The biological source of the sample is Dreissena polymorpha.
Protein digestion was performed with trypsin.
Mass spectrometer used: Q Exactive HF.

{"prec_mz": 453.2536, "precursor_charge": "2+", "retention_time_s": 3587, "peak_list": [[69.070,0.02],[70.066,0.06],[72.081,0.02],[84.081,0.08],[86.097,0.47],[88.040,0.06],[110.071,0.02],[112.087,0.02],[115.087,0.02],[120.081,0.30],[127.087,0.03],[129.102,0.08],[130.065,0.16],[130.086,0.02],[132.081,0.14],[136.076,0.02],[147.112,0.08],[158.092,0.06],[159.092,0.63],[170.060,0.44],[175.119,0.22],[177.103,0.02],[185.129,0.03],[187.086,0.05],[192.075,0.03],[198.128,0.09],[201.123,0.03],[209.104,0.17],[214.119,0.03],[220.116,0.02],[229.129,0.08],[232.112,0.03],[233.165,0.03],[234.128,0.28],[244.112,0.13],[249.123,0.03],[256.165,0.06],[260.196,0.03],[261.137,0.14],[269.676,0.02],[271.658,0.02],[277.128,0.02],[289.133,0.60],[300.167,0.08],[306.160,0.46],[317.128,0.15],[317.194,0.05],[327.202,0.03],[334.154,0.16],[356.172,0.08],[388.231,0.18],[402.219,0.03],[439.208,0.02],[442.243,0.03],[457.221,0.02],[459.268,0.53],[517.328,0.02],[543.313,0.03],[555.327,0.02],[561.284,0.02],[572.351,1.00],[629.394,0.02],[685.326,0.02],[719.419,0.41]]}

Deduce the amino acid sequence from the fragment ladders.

The precursor ion at m/z 453.2536 carries charge 2+, so its neutral mass is 904.493 Da.

The y-ion series, read from the C-terminus, with a start of 19.018 (water plus a proton):
y1 175.119: +156.101 = R
y3 317.194: +142.075 = a mass that would fit A + A
y4 388.231: +71.037 = A
y5 459.268: +71.037 = A
y6 572.351: +113.083 = L/I
y7 719.419: +147.068 = F
Intact peptide (MH+) less the final y ion: 186.08 = W

That gives WFLAA{142.075}R; these steps do not settle the rest. L is written for L/I.

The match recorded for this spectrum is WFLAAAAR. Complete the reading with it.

142.075 = AA (calculated 142.074)
The whole peptide comes to 904.492 Da, against 904.493 measured.

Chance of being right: 0.99
Identified fragments: 86.097: imm(L/I), 112.087: imm(R-NH3), 120.081: imm(F), 158.092: y1-NH3, 159.092: imm(W), 175.119: y1, 185.129: int. LA, 214.119: int. AAA, 229.129: y2-NH3, 256.165: int. LAA, 300.167: y3-NH3, 306.160: a2, 317.194: y3, 327.202: int. LAAA, 334.154: b2, 388.231: y4, 442.243: y5-NH3, 459.268: y5, 555.327: y6-NH3, 572.351: y6, 719.419: y7